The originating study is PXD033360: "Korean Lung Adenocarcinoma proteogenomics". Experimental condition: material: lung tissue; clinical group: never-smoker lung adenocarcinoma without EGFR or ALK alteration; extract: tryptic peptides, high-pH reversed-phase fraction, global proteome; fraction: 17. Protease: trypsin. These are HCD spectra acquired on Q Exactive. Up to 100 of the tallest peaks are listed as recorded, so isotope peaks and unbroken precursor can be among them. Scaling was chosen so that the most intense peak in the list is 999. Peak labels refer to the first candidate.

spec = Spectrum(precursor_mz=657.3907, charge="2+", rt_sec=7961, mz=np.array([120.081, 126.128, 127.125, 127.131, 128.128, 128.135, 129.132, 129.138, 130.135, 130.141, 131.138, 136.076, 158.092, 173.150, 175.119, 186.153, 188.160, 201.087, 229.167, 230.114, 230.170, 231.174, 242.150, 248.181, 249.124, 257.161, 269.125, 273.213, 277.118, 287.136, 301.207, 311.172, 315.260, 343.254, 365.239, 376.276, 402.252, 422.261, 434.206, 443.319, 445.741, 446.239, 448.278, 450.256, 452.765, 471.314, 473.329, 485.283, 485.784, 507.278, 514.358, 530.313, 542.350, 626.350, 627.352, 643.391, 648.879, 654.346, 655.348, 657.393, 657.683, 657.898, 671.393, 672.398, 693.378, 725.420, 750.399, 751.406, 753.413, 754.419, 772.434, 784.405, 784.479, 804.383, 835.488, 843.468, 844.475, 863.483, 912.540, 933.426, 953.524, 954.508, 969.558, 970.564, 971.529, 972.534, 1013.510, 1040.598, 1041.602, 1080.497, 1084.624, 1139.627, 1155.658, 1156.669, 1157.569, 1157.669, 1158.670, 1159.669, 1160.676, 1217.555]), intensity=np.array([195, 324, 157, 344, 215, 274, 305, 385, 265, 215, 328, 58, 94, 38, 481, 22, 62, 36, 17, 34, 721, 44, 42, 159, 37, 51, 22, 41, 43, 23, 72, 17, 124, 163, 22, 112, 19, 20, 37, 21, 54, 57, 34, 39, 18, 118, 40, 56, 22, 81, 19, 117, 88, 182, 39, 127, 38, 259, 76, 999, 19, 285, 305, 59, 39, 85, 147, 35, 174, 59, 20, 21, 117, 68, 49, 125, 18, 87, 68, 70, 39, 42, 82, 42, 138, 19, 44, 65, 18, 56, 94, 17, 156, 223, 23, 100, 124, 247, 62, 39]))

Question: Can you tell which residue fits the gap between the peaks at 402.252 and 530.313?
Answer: The gap is 128.061, which matches glutamine (Q), residue mass 128.059.

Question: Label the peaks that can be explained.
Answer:
m/z 175.119: y1 +R
m/z 402.252: y4 +GAV
m/z 530.313: y5 +Q
m/z 643.391: y6 +L
m/z 772.434: y7 +E
m/z 843.468: y8 +A
m/z 971.529: y9 +Q
m/z 343.254: b1 +[TMT6plex]-L
m/z 471.314: b2 +Q
m/z 542.350: b3 +A
m/z 671.393: b4 +E
m/z 784.479: b5 +L
m/z 912.540: b6 +Q
m/z 969.558: b7 +G
m/z 1040.598: b8 +A
m/z 158.092: y1-NH3
m/z 257.161: y2-NH3
m/z 953.524: y9-H2O
m/z 954.508: y9-NH3
m/z 315.260: a1
m/z 443.319: a2
m/z 514.358: a3
m/z 648.879: precursor-NH3 2+
m/z 657.393: precursor 2+
m/z 230.170: tag ion
m/z 126.128: reporter ion
m/z 127.125: reporter ion
m/z 127.131: reporter ion
m/z 128.128: reporter ion
m/z 128.135: reporter ion
m/z 129.132: reporter ion
m/z 129.138: reporter ion
m/z 130.135: reporter ion
m/z 130.141: reporter ion
m/z 131.138: reporter ion
m/z 231.174: tag ion M+1
m/z 657.898: precursor 2+ M+1
m/z 672.398: b4 M+1
m/z 844.475: y8 M+1
m/z 970.564: b7 M+1
m/z 972.534: y9 M+1
m/z 1041.602: b8 M+1

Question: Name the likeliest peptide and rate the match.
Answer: {"[TMT6plex]-LQAELQGAVR": "confident, 99%"}
Probable second peptide in the scan: [TMT6plex]-GYGFVHFETQEAAER, charge 3, m/z 657.33; its peaks: y4 446.239, b2 450.256, b3 507.278, b4 654.346, b5 753.413, y7 804.383, y8 933.426, y9 1080.497, y10 1217.555